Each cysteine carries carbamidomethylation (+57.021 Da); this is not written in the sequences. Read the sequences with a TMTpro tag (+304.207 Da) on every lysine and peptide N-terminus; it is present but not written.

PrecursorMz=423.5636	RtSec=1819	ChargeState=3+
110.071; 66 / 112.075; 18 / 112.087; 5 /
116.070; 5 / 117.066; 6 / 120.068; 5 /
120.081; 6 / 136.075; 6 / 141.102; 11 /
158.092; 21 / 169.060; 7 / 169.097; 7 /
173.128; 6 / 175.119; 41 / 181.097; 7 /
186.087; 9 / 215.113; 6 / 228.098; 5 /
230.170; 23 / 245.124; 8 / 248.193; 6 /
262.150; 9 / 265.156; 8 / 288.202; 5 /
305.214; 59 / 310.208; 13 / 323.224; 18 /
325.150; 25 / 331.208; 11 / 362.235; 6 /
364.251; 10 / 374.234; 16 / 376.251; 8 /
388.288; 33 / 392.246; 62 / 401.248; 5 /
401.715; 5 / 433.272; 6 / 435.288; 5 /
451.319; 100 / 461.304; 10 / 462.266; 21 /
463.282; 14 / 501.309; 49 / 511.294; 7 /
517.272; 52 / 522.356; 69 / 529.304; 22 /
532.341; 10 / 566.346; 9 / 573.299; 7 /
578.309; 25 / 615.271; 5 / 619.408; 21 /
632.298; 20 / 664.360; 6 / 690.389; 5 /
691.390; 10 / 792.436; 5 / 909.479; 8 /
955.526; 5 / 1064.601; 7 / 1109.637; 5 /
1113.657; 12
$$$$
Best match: SADTQSISR (prob. 0.99)
Mods: only the fixed ones; Error: -0.2 ppm; Matched intensity: 27%; Source protein: Glycerol-3-phosphate dehydrogenase, mitochondrial (Gpd2, Q64521); Species: Mus musculus; Order taken from the database: T4-Q5, S6-I7
Fragment matches:
y1 +R 175.119
y2 +S 262.150
y4 +SI 462.266
b1 +S 392.246
b2 +A 463.282
b3 +D 578.309
y1-NH3 158.092
y2-NH3 245.124
y5-NH3 573.299
a1 364.251
a2 435.288
imm R-NH3 112.087
whole tag 305.214

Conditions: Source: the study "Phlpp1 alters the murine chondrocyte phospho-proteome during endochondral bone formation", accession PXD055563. Taxonomy: Mus musculus. Experimental condition: material: chondrocytes; extract: total protein (unenriched); fraction: 03. Proteolytic enzyme: trypsin. The experiment used Orbitrap Fusion Lumos as its mass spectrometer.